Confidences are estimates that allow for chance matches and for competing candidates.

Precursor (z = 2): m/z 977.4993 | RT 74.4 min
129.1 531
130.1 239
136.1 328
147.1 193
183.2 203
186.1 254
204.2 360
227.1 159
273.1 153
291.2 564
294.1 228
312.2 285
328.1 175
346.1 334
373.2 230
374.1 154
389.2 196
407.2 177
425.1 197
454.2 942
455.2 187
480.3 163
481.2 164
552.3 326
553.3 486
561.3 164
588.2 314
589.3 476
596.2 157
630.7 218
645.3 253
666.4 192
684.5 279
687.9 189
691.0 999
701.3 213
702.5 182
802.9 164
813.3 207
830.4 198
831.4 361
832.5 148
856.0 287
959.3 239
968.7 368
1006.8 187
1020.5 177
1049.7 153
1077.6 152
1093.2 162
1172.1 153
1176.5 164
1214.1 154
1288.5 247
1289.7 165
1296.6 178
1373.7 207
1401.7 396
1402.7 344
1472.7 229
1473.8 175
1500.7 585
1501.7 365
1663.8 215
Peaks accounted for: 147.1 y1 | 204.2 y2 | 291.2 y3 | 454.2 y4 | 553.3 y5 | 666.4 y6 | 1020.5 y10 | 1077.6 y11 | 691.0 y13²⁺ | 346.1 b3 | 588.2 b11²⁺ | 1288.5 b12 | 1401.7 b13 | 701.3 b13²⁺ | 1500.7 b14 | 1663.8 b15 | 129.1 y1-H2O | 186.1 y2-H2O | 273.1 y3-H2O | 227.1 b2-H2O | 328.1 b3-H2O | 1373.7 a13 | 1472.7 a14 | 968.7 precursor-H2O²⁺ | 136.1 immonium Y | 455.2 y4 iso1 | 1289.7 b12 iso1 | 1402.7 b13 iso1 | 1501.7 b14 iso1
Putative IDs:
  DETIDFRGPSGLLVYSGK - 0.99
Modified residues: none; Molecular formula: C87H136N22O29; Calculated mass: 1952.9844 Da; Precursor mass error: -0.2 ppm; Explained intensity: 57%; Bonds covered: 11 of 17; Protein: NADH-cytochrome b5 reductase (cyb5r3.L, Q7ZX29); Protein positions: 137-154; Species: Xenopus laevis; Order taken from the database: D1-T3, I4-D5, F6-R7, P9-G11

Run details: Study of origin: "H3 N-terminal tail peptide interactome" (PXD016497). The sample was taken from Xenopus laevis. Recorded for this sample: material: egg extract; extract: biotinylated H3.3 N-terminal tail peptide pull-down, streptavidin beads. Cleavage enzyme: trypsin. Instrument: Orbitrap Fusion, HCD. Expect fragment mass errors of up to 0.5 m/z.